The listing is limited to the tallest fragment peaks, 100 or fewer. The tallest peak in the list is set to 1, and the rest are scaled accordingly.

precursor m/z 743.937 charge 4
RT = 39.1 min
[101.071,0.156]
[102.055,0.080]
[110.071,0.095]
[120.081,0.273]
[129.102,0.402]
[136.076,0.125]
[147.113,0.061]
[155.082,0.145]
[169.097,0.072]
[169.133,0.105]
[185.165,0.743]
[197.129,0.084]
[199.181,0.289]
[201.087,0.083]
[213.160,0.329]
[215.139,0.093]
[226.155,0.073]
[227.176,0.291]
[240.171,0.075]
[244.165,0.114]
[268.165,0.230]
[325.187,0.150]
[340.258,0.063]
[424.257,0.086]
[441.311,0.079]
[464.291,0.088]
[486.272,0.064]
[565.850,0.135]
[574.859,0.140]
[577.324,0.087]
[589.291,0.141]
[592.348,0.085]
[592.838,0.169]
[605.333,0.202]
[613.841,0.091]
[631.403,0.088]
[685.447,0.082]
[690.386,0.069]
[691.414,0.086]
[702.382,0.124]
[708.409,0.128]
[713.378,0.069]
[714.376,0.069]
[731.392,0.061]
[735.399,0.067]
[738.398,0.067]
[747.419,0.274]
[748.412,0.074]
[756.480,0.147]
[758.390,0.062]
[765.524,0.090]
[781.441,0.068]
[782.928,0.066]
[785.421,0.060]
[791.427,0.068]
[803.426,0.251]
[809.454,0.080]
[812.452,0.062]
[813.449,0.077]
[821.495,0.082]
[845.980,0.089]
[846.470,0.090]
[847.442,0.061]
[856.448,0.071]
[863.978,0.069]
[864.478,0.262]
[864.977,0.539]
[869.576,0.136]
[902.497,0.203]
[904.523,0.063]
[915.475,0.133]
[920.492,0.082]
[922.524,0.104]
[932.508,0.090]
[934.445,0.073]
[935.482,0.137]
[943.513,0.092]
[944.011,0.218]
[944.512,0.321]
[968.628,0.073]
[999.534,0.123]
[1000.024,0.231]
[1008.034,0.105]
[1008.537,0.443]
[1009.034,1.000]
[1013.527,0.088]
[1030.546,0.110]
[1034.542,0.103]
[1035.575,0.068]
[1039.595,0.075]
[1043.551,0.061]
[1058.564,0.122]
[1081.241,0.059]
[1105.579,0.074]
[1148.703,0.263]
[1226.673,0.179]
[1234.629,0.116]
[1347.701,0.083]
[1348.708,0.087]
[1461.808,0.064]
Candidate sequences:
1) IIITPKVPASQIFAPGLPVQVTIKDQQA, 0.99
Modified residues: none; Molecular formula: C138H230N34O38; Intensity explained: 31%
Annotation: 227.176 b2; 199.181 a2; 747.419 y14^2+; 120.081 imm F; 1148.703 b11; 803.426 y7; 268.165 int VPA; 902.497 y8; 605.333 y11-NH3^2+; 1226.673 y11; 101.071 imm Q; 325.187 int PVQ; 589.291 y5; 574.859 b11^2+; 565.850 b11-H2O^2+; 702.382 y6; 1030.546 y9; 613.841 y11^2+; 765.524 b7; 631.403 b12^2+; 1013.527 y9-NH3; 424.257 int PVQV; 592.348 int PGLPVQ; 201.087 y2-NH3; 441.311 b4; 690.386 y13-NH3^2+; 782.928 y15^2+; 340.258 b3; 812.452 y23^3+; 785.421 y7-H2O

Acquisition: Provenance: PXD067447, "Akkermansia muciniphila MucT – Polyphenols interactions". Organism of origin: Akkermansia muciniphila ATCC BAA-835. Recorded for this sample: strain: MucT (ATCC BAA-835); material: cells; medium: basal medium; treatment: vehicle control; time: 21 h. Proteolytic enzyme: trypsin. Mass spectrometer: Orbitrap Exploris 480. Fragmentation method: HCD.